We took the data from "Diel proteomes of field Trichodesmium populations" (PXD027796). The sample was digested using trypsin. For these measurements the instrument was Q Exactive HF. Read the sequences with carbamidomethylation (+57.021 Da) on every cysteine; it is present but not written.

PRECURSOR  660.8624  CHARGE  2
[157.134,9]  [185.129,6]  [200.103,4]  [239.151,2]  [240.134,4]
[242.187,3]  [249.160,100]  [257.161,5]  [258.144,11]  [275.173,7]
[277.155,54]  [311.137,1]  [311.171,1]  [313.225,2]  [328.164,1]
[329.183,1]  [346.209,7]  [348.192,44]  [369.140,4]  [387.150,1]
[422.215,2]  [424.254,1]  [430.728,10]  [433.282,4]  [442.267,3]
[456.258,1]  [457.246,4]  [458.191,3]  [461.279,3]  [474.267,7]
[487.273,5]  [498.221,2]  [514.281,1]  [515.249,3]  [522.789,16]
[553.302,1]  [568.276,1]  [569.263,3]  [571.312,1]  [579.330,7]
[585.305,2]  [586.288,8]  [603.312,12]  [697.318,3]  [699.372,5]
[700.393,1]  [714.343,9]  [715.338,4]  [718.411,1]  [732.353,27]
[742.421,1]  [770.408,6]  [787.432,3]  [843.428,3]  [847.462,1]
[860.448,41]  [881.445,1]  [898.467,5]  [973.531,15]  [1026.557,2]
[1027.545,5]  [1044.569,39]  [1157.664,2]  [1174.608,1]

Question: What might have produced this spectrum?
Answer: YIAIKEEQAQK (secure, 99%)

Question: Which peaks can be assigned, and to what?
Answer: 157.134 IA-CO internal | 185.129 IA internal | 200.103 QA internal | 242.187 IK internal | 249.160 a2 | 257.161 y2-H2O | 258.144 y2-NH3 | 275.173 y2 | 277.155 b2 | 313.225 AIK internal | 328.164 QAQ internal | 329.183 y3-NH3 | 346.209 y3 | 348.192 b3 | 369.140 EEQ-H2O internal | 387.150 EEQ internal | 422.215 y7-NH3(2+) | 430.728 y7(2+) | 433.282 a4 | 442.267 AIKE internal | 456.258 y4-H2O | 457.246 y4-NH3 | 458.191 EEQA internal | 461.279 b4 | 474.267 y4 | 487.273 y8(2+) | 515.249 KEEQ internal | 522.789 y9(2+) | 579.330 y10(2+) | 585.305 y5-H2O | 586.288 y5-NH3 | 603.312 y5 | 714.343 y6-H2O | 718.411 b6 | 732.353 y6 | 843.428 y7-NH3 | 847.462 b7 | 860.448 y7 | 973.531 y8 | 1026.557 y9-H2O | 1027.545 y9-NH3 | 1044.569 y9 | 1157.664 y10 | 1174.608 b10

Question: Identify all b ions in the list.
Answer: b2, b3, b4, b6, b7 and b10.

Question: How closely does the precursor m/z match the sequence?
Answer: The mass error is +1.3 ppm, as the calculated m/z is 660.8615.